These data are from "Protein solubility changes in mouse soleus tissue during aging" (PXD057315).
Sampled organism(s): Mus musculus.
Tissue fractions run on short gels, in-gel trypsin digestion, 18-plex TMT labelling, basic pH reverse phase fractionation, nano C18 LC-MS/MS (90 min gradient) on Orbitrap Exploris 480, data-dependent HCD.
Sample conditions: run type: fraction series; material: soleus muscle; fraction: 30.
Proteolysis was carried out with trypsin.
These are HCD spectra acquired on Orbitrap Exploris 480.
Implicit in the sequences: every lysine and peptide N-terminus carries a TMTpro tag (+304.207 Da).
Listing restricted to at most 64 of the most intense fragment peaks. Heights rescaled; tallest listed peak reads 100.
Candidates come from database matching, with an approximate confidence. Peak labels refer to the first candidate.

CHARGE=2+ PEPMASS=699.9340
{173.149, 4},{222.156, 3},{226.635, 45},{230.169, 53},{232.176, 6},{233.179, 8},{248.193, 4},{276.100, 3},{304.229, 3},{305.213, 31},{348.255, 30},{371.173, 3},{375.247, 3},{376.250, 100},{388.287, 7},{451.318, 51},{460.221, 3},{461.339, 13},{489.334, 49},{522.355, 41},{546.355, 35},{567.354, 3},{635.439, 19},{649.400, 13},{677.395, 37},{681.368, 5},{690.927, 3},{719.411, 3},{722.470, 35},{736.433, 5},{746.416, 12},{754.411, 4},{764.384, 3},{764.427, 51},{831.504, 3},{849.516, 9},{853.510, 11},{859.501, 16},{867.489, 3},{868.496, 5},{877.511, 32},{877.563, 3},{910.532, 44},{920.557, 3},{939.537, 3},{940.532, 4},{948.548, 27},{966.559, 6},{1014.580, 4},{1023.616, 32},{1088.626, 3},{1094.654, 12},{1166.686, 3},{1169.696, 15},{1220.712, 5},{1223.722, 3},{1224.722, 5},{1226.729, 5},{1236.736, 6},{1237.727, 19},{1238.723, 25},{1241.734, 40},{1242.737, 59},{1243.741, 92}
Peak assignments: {"y1 +K": 451.318, "y2 +A": 522.355, "y3 +L": 635.439, "y4 +S": 722.470, "y5 +M": 853.510, "y6 +G": 910.532, "y7 +I": 1023.616, "b1 +A": 376.250, "b2 +I": 489.334, "b3 +G": 546.355, "b4 +M": 677.395, "b5 +S": 764.427, "b6 +L": 877.511, "b7 +A": 948.548, "b5-18": 746.416, "b6-18": 859.501, "a1": 348.255, "a2": 461.339, "a4": 649.400, "a5": 736.433, "a6": 849.516, "a7": 920.557, "prec-18(2+)": 690.927, "internal GMS": 276.100, "intact tag": 305.213}
Possible sequences:
- AIGMSLAK 99%
Mods: only the fixed ones
Chemical formula: C50[13C]14H113N11[15N]4O16S
Calculated mass: 1397.8562 Da
Share of listed intensity explained: 59%
Cleavages seen: 7 of 7
Protein: Methylglutaconyl-CoA hydratase, mitochondrial (Auh, Q9JLZ3)
Residues whose order the peaks leave open: none